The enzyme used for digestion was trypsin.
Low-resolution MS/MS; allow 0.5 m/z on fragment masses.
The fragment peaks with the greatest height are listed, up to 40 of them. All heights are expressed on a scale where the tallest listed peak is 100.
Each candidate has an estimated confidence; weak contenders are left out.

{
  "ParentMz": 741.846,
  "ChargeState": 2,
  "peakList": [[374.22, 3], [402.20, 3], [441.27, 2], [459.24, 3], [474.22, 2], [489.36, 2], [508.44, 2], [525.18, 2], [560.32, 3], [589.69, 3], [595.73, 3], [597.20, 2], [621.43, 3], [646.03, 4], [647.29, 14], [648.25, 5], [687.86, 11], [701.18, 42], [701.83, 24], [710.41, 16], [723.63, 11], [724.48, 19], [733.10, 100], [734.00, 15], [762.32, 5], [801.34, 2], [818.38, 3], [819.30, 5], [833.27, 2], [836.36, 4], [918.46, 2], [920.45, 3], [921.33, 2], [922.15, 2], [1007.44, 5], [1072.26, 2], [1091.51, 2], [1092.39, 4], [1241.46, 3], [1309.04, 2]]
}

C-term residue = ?
R, arginine.

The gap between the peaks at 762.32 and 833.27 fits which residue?
They sit 70.95 apart, and that matches alanine (A) (residue mass 71.04).

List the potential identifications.
- QLSM[+15.9949]SSADSADAKR - 99%

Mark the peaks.
y3 at 374.22, b4-NH3 at 459.24, y5 at 560.32, y12 2+ at 621.43, y6 at 647.29, y6 M+1 at 648.25, p-H2O 2+ at 733.10, y7 at 762.32, b8-H2O at 818.38, b8-NH3 at 819.30, y8 at 833.27, b8 at 836.36, y9 at 920.45, y9 M+1 at 921.33, y10 at 1007.44, b11-H2O at 1091.51, b11-NH3 at 1092.39, y12 at 1241.46